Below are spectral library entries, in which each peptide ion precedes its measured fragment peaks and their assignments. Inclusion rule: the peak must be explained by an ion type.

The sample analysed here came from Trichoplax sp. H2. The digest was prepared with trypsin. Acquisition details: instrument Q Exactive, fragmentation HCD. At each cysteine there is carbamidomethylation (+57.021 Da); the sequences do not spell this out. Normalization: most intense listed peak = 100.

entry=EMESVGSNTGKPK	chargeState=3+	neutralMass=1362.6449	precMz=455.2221
#  m/e  Int.  ion
1  102.055  52  a1+
2  104.053  12  imm(M)
3  129.102  100  y1-H2O+
4  130.086  13  y1-NH3+
5  147.113  20  y1+
6  226.155  17  y2-H2O+
7  233.095  30  a2+
8  243.080  36  b2-H2O+
9  244.165  62  y2+
10  372.122  7  b3-H2O+
11  385.710  22  y8-H2O++
12  386.205  15  y8-NH3++
13  394.717  37  y8++
14  429.280  25  y4+
15  444.249  24  y9++
16  487.767  13  y10++
17  530.328  15  y5+
18  644.371  13  y6+
19  731.401  7  y7+
20  788.426  39  y8+
Match probability: 99%

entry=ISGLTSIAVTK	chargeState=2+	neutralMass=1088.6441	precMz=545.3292
#  m/e  Int.  ion
1  84.081  8  imm(K-NH3)
2  86.097  100  imm(L/I)
3  129.102  13  y1-H2O+
4  130.086  5  y1-NH3+
5  147.113  6  y1+
6  173.128  13  a2+
7  201.123  11  b2+
8  240.134  6  b3-H2O+
9  248.160  3  y2+
10  258.144  7  b3+
11  618.379  4  y6+
12  719.428  9  y7+
13  889.536  5  y9+
14  976.562  6  y10+
Match probability: 99%

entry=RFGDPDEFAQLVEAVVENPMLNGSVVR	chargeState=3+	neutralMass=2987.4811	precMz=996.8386
#  m/e  Int.  ion
1  175.119  41  y1+
2  229.118  27  int VE
3  300.155  19  int VEA
4  476.224  46  b4+
5  482.711  17  b8++
6  518.229  38  b9++
7  582.254  45  b10++
8  631.351  24  y6+
9  638.800  78  b11++
10  688.339  33  b12++
11  744.438  19  y7+
12  752.850  37  b13++
13  788.374  29  b14++
14  972.525  100  y9+
15  1035.451  11  b9+
16  1086.571  62  y10+
17  1163.512  58  b10+
18  1215.614  68  y11+
19  1276.602  16  b11+
20  1314.680  51  y12+
21  1413.753  11  y13+
Match probability: 99%